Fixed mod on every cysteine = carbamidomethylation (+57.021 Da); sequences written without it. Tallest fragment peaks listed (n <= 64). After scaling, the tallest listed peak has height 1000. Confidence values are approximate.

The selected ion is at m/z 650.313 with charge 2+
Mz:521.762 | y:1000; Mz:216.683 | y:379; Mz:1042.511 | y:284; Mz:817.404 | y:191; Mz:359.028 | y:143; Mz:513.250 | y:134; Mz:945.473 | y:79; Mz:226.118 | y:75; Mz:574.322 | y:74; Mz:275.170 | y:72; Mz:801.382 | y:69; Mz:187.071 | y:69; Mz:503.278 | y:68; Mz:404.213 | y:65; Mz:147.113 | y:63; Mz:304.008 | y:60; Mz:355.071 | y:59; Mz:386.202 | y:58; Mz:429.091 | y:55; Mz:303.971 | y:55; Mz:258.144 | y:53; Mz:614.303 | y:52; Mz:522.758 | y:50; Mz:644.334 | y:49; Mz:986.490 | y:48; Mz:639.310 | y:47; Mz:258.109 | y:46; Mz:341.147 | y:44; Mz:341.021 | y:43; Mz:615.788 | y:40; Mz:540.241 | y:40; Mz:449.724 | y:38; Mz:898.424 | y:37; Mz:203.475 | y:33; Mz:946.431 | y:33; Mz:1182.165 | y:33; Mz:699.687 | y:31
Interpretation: AGEPQDQAVEQK (secure, 99%)
Share of listed intensity explained: 65%; Cleavages seen: 8 of 11; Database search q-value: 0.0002; Species: Bos taurus; Order not shown by the fragments: A1-E3, D6-Q7
Labelled peaks:
Mz:521.762 | y:1000 | ann:y9^2; Mz:216.683 | y:379 | ann:none; Mz:1042.511 | y:284 | ann:y9; Mz:817.404 | y:191 | ann:y7; Mz:359.028 | y:143 | ann:none; Mz:513.250 | y:134 | ann:y9-NH3^2; Mz:945.473 | y:79 | ann:y8; Mz:226.118 | y:75 | ann:internal PQ; Mz:574.322 | y:74 | ann:y5; Mz:275.170 | y:72 | ann:y2; Mz:801.382 | y:69 | ann:none; Mz:187.071 | y:69 | ann:internal GE; Mz:503.278 | y:68 | ann:y4; Mz:404.213 | y:65 | ann:y3; Mz:147.113 | y:63 | ann:y1; Mz:304.008 | y:60 | ann:none; Mz:355.071 | y:59 | ann:none; Mz:386.202 | y:58 | ann:y3-H2O; Mz:429.091 | y:55 | ann:none; Mz:303.971 | y:55 | ann:none; Mz:258.144 | y:53 | ann:y2-NH3; Mz:614.303 | y:52 | ann:none; Mz:522.758 | y:50 | ann:none; Mz:644.334 | y:49 | ann:none; Mz:986.490 | y:48 | ann:none; Mz:639.310 | y:47 | ann:internal PQDQAV; Mz:258.109 | y:46 | ann:b3; Mz:341.147 | y:44 | ann:internal PQD; Mz:341.021 | y:43 | ann:none; Mz:615.788 | y:40 | ann:none; Mz:540.241 | y:40 | ann:internal PQDQA; Mz:449.724 | y:38 | ann:none; Mz:898.424 | y:37 | ann:none; Mz:203.475 | y:33 | ann:none; Mz:946.431 | y:33 | ann:none; Mz:1182.165 | y:33 | ann:none; Mz:699.687 | y:31 | ann:none

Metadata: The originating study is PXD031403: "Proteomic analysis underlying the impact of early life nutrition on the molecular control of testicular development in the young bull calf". Species sampled: Bos taurus. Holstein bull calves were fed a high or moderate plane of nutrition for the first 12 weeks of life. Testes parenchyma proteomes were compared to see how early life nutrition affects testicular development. The digestion used trypsin. Run on Q Exactive, fragmented with HCD.